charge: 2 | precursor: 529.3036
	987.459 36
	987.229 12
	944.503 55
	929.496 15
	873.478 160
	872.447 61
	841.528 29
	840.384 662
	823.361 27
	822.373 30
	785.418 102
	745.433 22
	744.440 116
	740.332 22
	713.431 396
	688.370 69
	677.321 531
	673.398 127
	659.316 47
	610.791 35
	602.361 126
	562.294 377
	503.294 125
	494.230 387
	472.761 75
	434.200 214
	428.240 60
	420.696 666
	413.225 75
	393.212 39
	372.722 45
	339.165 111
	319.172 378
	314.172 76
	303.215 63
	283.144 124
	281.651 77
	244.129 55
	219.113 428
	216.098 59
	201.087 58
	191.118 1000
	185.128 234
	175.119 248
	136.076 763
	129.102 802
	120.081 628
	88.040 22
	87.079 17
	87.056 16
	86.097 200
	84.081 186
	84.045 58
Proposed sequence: LAEAAVAEKR (prob. 99%)
Mass error: -0.1 ppm
Intensity explained: 18%
Cleavages seen: 8 of 9
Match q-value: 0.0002
Source protein: Integrator complex subunit 1 (Ints1, Q6P4S8)
Organism: Mus musculus
Annotation:
- 84.045: imm. E-H2O
- 84.081: imm. K-NH3
- 86.097: imm. L/I
- 175.119: y1
- 185.128: b2
- 303.215: y2
- 314.172: b3
- 372.722: y7²⁺
- 428.240: y8-H2O²⁺
- 472.761: y9²⁺
- 503.294: y4
- 602.361: y5
- 673.398: y6
- 744.440: y7
- 873.478: y8
Further peaks fit a co-eluting peptide: AFYDKDGSR, charge 2, m/z 529.75; its peaks: b2 219.113, y3 319.172, y4 434.200, y5 562.294, y6 677.321, y7 840.384, y8 987.459

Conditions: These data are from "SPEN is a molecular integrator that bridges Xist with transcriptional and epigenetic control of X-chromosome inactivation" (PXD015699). Taxonomy: Mus musculus. Experimental condition: material: nuclear extract; extract: GFP-trap immunoprecipitate. Protein cleavage by trypsin. Spectra were recorded on Q Exactive HF-X using HCD fragmentation.